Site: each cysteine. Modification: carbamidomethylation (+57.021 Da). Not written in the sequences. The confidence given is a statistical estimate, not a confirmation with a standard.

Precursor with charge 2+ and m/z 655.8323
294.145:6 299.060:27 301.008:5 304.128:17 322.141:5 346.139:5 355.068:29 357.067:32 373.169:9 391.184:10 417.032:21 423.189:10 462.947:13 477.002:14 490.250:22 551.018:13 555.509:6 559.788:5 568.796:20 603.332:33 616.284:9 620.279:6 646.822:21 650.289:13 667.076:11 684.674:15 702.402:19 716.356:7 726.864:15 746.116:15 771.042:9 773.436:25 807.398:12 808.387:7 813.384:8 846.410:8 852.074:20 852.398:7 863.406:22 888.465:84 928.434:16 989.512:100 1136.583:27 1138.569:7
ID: SSFTDAVLVEDK
Probability: 0.45
Other candidates: SSFTDAVIVEDK (0.45)
Observed mass: 1309.650 Da
Marked peaks for the first candidate:
- y9, 989.512
- y8, 888.465
- y5, 603.332
- y10, 1136.583
- y7, 773.436
- y4, 490.250
- precursor-H2O(2+), 646.822
- y10(2+), 568.796
- y6, 702.402
- b3-H2O, 304.128
- b4, 423.189
- y3, 391.184
- y3-H2O, 373.169
- a3, 294.145
- y10-H2O(2+), 559.788
- b3, 322.141

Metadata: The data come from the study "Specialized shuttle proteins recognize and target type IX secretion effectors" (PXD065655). The sample was sourced from Flavobacterium johnsoniae. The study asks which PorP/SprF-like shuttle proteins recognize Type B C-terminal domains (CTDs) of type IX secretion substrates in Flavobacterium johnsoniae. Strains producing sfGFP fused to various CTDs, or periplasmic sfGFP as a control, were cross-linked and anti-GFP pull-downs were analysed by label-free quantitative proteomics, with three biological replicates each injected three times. Experimental condition: strain: CJ1827 (streptomycin-resistant derivative of ATCC 17061); material: cell lysate; medium: Casitone Yeast Extract (CYE); extract: anti-GFP co-immunoprecipitation after DSSO cross-linking. For digestion, trypsin was used. Acquisition was done on Q Exactive Plus. Charge deconvolution was applied to those fragments whose charge was readable.